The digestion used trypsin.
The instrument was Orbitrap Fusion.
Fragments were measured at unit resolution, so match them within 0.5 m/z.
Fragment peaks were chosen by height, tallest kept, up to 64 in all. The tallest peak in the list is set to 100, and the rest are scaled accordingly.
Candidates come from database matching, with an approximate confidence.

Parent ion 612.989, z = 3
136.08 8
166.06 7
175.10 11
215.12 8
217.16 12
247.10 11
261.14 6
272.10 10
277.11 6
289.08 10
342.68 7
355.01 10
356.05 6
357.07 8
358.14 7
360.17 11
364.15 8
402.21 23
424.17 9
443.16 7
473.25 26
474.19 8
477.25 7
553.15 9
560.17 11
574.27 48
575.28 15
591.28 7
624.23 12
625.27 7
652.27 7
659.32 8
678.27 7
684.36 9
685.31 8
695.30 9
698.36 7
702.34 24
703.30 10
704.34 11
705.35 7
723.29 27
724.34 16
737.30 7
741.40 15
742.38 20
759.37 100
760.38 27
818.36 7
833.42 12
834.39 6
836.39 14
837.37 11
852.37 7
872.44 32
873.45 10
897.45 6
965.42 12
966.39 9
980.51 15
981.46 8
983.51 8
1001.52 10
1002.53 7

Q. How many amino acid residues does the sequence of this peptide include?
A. It has 16 residues.

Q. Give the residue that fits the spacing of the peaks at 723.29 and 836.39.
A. Here the gap is 113.10, a match for leucine or isoleucine (L/I) with its residue mass of 113.08.

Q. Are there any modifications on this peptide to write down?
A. Yes, this peptide has oxidation on M2.

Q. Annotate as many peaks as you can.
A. imm. Y = 136.08, y1 = 175.10, b2 = 247.10, y2-NH3 = 272.10, y2 = 289.08, b3 = 360.17, y3 = 402.21, y4 = 473.25, y5 = 574.27, y5 iso1 = 575.28, a5 = 624.23, b5 = 652.27, y6-H2O = 684.36, a6 = 695.30, y6 = 702.34, y6 iso1 = 703.30, b6 = 723.29, b6 iso1 = 724.34, y7-H2O = 741.40, y7-NH3 = 742.38, y7 = 759.37, y7 iso1 = 760.38, b7-H2O = 818.36, b7 = 836.39, y8 = 872.44, y8 iso1 = 873.45, b8 = 965.42, b8 iso1 = 966.39, y9-H2O = 983.51, y9 = 1001.52, y9 iso1 = 1002.53

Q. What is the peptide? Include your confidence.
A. VM[+15.9949]LYEAIELGQTAINR
Assignment confidence: 99%

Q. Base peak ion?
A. The m/z 759.37 peak is y7, meaning the last 7 residues (GQTAINR), charge 1+.

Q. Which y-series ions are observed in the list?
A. y1, y2, y3, y4, y5, y6, y7, y8 and y9.

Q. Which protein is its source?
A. Transcription antitermination protein NusB (nusB, Q118A6), residues 80 to 95.